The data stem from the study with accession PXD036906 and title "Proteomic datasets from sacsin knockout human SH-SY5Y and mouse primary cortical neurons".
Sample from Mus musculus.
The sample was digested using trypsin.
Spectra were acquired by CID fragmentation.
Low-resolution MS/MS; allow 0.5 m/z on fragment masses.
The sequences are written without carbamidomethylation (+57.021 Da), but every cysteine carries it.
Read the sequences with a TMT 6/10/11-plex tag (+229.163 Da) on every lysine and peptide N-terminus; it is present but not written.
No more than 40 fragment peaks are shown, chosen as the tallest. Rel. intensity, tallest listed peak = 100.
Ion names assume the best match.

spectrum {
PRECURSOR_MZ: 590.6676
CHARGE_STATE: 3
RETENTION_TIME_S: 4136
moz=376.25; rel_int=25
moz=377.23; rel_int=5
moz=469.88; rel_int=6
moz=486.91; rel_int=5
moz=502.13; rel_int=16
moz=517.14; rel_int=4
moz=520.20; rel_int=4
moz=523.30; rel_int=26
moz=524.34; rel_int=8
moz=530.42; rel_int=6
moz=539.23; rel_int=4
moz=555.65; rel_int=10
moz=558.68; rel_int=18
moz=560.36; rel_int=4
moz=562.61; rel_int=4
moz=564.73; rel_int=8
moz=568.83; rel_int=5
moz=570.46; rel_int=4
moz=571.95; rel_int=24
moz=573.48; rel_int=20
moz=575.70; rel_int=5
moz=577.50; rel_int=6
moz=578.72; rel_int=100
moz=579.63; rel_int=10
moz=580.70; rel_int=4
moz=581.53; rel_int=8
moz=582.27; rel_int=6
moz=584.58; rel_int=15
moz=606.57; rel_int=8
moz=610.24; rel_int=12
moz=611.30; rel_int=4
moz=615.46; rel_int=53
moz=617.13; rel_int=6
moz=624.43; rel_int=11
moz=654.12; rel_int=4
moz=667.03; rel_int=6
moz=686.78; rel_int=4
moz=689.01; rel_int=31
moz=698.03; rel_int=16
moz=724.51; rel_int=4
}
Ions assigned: 376.25 y1 +K, 523.30 y2 +F, 610.24 y3 +S, 624.43 b9++, 698.03 b10++ +F, 571.95 b8-H2O++, 615.46 b9-H2O++, 689.01 b10-H2O++, 377.23 y1 isotope, 524.34 y2 isotope, 611.30 y3 isotope
Assignment: IQQIEMSTSFK - strong
Mods: only the fixed ones
Formula: C73[13C]8H134N16[15N]2O23S
Calculated monoisotopic mass: 1768.9799 Da
Source protein: Membrane-bound glycerophospholipid O-acyltransferase 2 (Mboat2, Q8R3I2)
Protein's organism: Mus musculus